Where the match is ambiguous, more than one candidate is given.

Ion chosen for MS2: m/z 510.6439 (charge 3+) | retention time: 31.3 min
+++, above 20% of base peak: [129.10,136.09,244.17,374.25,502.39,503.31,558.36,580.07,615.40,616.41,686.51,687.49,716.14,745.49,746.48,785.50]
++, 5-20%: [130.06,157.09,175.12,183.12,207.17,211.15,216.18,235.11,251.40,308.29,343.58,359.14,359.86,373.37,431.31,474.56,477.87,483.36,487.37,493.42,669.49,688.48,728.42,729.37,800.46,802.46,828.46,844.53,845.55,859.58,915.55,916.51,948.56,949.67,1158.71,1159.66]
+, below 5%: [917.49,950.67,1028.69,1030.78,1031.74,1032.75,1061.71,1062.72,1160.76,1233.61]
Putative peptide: VGSKPLYVALAQRK
Probability: 99%
PTMs: none; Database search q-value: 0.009; Precursor neutral mass: 1528.910 Da; Peptide ends: one end was not made by the enzyme; Order not fixed by the main ion series: Q12-K14
Annotated peaks: 686.51 y6, 502.39 y4, 745.49 b7, 615.40 y5, 580.07 y10^2, 129.10 a2 or y1-H2O, 136.09 imm(Y), 746.48 b7 iso1, 716.14 y13^2, 503.31 y4 iso1, 616.41 y5 iso1, 244.17 b3, 785.50 y7, 477.87 y13^3, 915.55 b9, 948.56 y8, 1158.71 y10, 844.53 b8, 728.42 b7-NH3, 157.09 b2, 308.29 y5^2, 431.31 y3, 1159.66 y10 iso1, 373.37 b7^2, 669.49 y6-NH3, 916.51 b9 iso1, 235.11 b5^2, 216.18 a3 or y3^2, 845.55 b8 iso1, 949.67 y8 iso1, 1061.71 y9, 1028.69 b10

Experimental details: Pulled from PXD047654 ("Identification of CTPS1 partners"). Sampled organism(s): Homo sapiens. Experimental condition: strain: HEK293T; material: cells; extract: GFP-Trap immunoprecipitate, on-bead tryptic digest. Protease for the digest: trypsin. Fragmentation was carried out by HCD, with Orbitrap Fusion as the instrument. The fragment scans are low resolution (about ±0.5 m/z).